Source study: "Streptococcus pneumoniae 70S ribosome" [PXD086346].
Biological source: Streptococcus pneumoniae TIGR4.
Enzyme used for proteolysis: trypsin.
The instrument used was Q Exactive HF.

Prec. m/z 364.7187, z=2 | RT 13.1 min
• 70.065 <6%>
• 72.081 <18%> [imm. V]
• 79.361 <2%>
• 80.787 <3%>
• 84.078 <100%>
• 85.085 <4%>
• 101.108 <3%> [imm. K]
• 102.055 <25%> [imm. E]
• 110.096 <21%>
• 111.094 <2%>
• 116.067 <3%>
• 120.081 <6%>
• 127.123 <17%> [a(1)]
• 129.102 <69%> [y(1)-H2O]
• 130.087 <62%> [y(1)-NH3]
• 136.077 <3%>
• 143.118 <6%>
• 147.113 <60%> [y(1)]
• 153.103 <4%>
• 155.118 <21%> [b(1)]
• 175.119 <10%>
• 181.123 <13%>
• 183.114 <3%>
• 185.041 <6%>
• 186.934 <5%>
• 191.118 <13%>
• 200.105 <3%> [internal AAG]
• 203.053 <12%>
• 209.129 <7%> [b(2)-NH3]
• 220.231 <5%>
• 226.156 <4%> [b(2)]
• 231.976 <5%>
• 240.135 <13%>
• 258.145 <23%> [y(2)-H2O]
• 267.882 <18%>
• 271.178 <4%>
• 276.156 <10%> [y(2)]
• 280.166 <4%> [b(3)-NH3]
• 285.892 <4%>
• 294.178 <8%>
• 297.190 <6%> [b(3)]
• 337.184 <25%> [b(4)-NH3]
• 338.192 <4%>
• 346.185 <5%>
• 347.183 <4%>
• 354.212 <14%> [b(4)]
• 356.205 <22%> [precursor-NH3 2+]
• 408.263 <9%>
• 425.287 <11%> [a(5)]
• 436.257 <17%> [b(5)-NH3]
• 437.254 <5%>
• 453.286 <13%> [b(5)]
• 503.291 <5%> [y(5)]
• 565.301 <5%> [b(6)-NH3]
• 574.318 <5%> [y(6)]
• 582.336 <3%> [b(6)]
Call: [Delta:H(2)C(2)]-KAAGVEK (90%)
Precursor error: +0.0 ppm; Backbone bonds with an ion: 6 of 6; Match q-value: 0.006; Taxon: Streptococcus pneumoniae; Stretches of unproven order: none